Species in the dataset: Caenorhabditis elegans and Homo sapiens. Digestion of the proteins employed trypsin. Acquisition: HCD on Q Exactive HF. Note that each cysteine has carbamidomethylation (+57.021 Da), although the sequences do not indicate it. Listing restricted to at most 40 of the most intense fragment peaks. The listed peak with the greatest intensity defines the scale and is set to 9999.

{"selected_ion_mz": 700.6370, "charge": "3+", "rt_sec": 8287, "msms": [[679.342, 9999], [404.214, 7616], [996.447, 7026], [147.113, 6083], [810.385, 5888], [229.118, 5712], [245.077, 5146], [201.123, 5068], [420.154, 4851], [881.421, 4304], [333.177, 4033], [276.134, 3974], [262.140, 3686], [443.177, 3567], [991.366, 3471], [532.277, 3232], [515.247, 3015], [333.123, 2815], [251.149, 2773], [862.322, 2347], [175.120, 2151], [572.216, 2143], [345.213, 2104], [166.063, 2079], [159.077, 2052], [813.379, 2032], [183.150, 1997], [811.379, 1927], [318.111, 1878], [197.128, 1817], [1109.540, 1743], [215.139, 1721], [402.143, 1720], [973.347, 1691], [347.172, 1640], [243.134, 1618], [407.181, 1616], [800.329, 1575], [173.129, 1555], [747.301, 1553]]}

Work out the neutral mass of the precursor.
It comes to 2098.889 Da, via (m/z − 1.00728) × 3.

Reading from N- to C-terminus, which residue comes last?
Lysine [K].

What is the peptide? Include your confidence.
M(+15.99)GQSPTEDELDAMFQAADK
Match probability: 0.99
Also possible: nothing close

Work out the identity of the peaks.
mz,ion
147.113,y1
201.123,internal LD-CO
215.139,internal EL-CO
229.118,internal LD
243.134,internal EL
245.077,internal ED
262.140,y2
276.134,internal FQ
318.111,internal DAM
333.123,b3
333.177,y3
347.172,internal FQA
402.143,b4-H2O
404.214,y4
420.154,b4
443.177,internal PTED
515.247,y5-NH3
532.277,y5
572.216,internal PTEDE
679.342,y6
747.301,b7
810.385,y7
862.322,b8
881.421,y8
991.366,b9
996.447,y9
1109.540,y10

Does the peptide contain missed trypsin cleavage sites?
Zero.

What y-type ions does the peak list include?
y1, y2, y3, y4, y5, y6, y7, y8, y9 and y10.

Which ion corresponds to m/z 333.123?
You are looking at b3 at m/z 333.123, which corresponds to the first 3 residues (MGQ), charge 1+.

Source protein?
EF-hand domain-containing protein (cal-5, Q18136, Caenorhabditis elegans), residues 50 to 68.